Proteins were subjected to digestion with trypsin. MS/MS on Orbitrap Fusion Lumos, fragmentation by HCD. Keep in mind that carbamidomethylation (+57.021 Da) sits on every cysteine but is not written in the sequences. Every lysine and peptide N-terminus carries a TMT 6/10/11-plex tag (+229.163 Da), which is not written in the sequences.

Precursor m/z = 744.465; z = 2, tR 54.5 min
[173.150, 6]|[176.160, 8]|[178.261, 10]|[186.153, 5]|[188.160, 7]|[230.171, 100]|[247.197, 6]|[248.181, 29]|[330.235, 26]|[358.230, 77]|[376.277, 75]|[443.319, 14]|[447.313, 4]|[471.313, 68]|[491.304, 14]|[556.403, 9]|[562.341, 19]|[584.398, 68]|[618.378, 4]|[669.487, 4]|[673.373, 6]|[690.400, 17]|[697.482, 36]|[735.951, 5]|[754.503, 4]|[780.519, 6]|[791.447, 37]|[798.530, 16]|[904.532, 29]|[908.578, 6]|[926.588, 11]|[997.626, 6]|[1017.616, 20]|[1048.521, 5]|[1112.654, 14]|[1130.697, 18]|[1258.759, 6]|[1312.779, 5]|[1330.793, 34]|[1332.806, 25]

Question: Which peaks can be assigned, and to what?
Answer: y1 (376.277), y2 (491.304), y3 (562.341), y4 (690.400), y5 (791.447), y6 (904.532), y7 (1017.616), y8 (1130.697), b1 (358.230), b2 (471.313), b3 (584.398), b4 (697.482), b5 (798.530), b6 (926.588), b7 (997.626), b8 (1112.654), y4-NH3 (673.373), b5-H2O (780.519), b6-H2O (908.578), a1 (330.235), a2 (443.319), a3 (556.403), a4 (669.487), parent-NH3²⁺ (735.951), intact tag (230.171)

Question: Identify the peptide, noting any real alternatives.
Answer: QLLLTQADK, high, 99%

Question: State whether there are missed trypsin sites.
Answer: None.

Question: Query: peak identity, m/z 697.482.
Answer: That peak, m/z 697.482, is b4: the first 4 residues (QLLL), charge 1+.